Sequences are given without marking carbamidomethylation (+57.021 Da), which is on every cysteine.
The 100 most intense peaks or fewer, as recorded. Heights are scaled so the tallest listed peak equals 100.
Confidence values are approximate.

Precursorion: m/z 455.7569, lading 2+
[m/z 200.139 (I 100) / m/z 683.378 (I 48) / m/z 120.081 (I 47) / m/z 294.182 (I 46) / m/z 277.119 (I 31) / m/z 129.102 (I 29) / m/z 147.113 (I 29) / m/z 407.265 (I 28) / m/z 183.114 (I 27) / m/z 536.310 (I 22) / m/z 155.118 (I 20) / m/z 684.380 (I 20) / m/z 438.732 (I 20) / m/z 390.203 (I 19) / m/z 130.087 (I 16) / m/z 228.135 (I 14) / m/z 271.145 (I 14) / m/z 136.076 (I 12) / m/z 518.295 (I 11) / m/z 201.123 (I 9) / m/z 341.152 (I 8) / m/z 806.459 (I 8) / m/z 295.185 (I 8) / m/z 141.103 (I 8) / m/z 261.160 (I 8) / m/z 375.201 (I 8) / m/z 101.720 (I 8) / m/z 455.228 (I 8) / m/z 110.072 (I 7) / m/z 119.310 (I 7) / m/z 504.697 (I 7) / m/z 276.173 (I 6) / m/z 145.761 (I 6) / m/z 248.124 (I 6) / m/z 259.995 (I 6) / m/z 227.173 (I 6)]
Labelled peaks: 147.11 is y1 +K; 294.18 is y2 +F; 407.27 is y3 +I; 536.31 is y4 +E; 683.38 is y5 +F; 228.14 is b2 +NL; 375.20 is b3 +F; 129.10 is y1-H2O; 130.09 is y1-NH3; 276.17 is y2-H2O; 518.30 is y4-H2O; 200.14 is a2; 261.16 is internal LF; 277.12 is internal FE; 390.20 is internal LFE; 120.08 is imm(F); 295.19 is y2 iso1; 684.38 is y5 iso1
Interpretation: NLFEIFK [99%]
Mods: none; Formula: C45H67N9O11; Error: +3.6 ppm; Backbone bonds with an ion: 5 of 6; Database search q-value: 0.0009; Neutral mass: 909.499 Da

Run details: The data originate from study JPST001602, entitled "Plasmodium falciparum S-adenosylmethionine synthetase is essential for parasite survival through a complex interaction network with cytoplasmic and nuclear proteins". Sample conditions: organism: Plasmodium falciparum; strain: NF54; extract: streptavidin pull-down of biotinylated proteins; method: nanoLC-MS/MS Orbitrap Exploris 480 DDA positive mode. The enzyme used for digestion was trypsin. Precursors were fragmented using HCD.